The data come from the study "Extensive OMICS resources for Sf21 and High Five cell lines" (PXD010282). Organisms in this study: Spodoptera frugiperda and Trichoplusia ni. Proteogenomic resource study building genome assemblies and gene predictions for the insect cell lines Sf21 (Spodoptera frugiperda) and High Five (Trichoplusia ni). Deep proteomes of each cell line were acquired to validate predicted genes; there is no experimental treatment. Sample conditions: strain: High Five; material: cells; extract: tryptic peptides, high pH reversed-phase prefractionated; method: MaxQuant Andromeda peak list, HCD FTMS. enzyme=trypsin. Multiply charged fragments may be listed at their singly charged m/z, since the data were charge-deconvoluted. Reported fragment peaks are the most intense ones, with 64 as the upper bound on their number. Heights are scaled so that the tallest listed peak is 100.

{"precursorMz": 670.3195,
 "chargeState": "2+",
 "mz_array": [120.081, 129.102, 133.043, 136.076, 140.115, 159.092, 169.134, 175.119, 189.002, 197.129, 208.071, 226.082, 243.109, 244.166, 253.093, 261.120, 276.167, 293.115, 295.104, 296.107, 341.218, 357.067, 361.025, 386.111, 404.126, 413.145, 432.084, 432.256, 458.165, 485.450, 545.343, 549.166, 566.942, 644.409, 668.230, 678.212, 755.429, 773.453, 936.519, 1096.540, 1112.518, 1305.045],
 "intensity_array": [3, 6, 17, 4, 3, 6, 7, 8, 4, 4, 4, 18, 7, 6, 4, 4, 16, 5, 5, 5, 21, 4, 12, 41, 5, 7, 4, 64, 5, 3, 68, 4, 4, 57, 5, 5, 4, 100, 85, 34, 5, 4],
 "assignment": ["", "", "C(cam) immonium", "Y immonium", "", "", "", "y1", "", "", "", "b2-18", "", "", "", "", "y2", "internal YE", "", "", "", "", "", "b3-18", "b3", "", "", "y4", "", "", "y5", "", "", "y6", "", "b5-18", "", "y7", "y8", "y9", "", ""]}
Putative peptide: ENC[Carbamidomethyl]YEVLGVTR
Chance of being right: 99%
Monoisotopic mass: 1338.6238 Da
Mass error: +0.5 ppm
Bond coverage: 8 of 10
Residues the ladder does not order: E1-N2, G8-V9